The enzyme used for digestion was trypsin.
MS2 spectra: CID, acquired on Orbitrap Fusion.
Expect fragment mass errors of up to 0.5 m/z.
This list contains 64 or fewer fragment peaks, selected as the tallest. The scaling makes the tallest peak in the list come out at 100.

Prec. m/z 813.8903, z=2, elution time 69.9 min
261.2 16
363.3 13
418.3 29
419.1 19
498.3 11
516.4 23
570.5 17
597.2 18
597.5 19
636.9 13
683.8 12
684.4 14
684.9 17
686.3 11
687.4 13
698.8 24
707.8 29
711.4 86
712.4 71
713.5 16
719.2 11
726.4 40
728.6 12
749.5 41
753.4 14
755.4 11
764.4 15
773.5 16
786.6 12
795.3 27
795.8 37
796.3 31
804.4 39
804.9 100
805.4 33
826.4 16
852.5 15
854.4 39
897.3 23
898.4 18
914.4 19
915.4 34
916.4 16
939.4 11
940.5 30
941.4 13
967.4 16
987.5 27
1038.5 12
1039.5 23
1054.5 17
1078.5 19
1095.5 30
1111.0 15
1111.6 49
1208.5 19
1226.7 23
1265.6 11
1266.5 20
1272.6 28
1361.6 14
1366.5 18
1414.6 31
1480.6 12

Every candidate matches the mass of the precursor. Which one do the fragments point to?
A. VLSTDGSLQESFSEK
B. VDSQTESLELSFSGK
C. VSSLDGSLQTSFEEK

A, peptide VLSTDGSLQESFSEK. The b and y ions that match come to 14 for A, 3 for B and 2 for C.

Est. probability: 99%
Annotated peaks: 363.3 (y(3) +SEK), 597.2 (y(5) +SF), 726.4 (y(6) +E), 854.4 (y(7) +Q), 967.4 (y(8) +L), 1054.5 (y(9) +S), 1111.6 (y(10) +G), 1226.7 (y(11) +D), 1414.6 (y(13) +ST), 707.8 (y(13)²⁺), 764.4 (y(14)²⁺ +L), 516.4 (b(5)), 773.5 (b(8) +GSL), 1480.6 (b(14)), 498.3 (b(5)-H2O), 755.4 (b(8)-H2O or y(14)-H2O²⁺), 804.9 (p-H2O²⁺)